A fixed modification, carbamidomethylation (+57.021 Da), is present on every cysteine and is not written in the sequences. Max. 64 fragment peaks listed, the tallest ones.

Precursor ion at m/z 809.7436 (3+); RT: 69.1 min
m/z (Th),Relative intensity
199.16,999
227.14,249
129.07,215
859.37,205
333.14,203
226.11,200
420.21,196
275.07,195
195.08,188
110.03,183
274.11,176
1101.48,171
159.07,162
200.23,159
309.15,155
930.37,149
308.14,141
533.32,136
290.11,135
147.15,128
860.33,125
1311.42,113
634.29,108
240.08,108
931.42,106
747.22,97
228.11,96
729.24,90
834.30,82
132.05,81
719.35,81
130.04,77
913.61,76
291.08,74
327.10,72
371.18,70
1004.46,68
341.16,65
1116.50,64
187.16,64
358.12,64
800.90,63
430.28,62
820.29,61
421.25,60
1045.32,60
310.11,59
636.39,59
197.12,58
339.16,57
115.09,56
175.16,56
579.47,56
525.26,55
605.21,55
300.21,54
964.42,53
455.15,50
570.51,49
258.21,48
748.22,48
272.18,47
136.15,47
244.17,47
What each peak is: a2 (199.16), b2 (227.14), y1-18 (129.07), y7 (859.37), y2 (333.14), y3 (420.21), Imm-H (110.03), y19^2 (1101.48), Imm-W (159.07), y8 (930.37), y4 (533.32), y1 (147.15), y7 M+1 (860.33), b11 (1311.42), y5 (634.29), y8 M+1 (931.42), y13-17^2 or y13-18^2 (719.35), b18^2 (1004.46), b3 (341.16), y10 (1116.50), y7^2 (430.28), y3 M+1 (421.25), y9 (1045.32)
Top candidate: LINCTFSHPQLADAPQTLSWK
Probability: 99%
Other candidates: none found
Modifications: only the fixed ones; Chemical formula: C109H167N29O32S; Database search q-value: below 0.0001; Order taken from the database: C4-L11, P15-Q16

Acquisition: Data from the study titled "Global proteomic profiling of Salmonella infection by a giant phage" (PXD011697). The sample derives from Salmonella phage SPN3US. Experimental condition: material: cells; medium: M9CA medium with glucose. Digestion enzyme: trypsin. Instrument for these spectra: Orbitrap Fusion Lumos. The fragment scans are low resolution (about ±0.5 m/z).